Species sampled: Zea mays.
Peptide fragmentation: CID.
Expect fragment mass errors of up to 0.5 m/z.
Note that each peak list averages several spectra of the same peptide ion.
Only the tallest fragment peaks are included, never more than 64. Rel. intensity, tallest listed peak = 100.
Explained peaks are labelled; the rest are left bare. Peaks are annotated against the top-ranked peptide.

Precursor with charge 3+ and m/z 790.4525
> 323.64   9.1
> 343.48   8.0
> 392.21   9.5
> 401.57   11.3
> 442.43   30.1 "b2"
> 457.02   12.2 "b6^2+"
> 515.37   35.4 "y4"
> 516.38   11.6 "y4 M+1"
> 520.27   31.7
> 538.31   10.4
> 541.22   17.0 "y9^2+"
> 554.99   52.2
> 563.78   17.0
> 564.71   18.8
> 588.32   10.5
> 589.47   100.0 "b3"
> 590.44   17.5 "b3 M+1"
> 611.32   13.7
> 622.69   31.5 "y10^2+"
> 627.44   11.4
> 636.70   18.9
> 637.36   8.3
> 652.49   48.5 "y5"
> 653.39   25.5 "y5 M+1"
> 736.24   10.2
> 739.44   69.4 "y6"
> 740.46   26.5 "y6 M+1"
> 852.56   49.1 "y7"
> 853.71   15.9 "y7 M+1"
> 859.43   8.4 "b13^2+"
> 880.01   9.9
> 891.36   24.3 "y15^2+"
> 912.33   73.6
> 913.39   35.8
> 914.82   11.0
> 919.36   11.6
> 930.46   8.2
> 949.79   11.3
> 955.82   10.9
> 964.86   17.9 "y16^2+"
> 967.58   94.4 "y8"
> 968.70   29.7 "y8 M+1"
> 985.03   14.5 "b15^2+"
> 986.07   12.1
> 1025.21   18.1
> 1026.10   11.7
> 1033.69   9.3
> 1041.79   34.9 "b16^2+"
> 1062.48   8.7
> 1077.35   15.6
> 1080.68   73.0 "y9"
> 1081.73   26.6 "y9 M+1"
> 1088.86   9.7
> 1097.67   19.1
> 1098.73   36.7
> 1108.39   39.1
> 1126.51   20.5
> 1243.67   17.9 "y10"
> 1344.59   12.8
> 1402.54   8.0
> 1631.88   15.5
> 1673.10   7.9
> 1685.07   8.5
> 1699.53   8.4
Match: (tmt)-LVFPPELTYLDLSHNLIR
ID confidence: confident, 99%
PTMs: a TMT 6/10/11-plex tag on the N-terminus | Molecular formula: C109[13C]4H178N25[15N]O29 | Backbone bonds with an ion: 12 of 17 | Order not shown by the fragments: L1-V2, P4-E6, L7-T8, I17-R18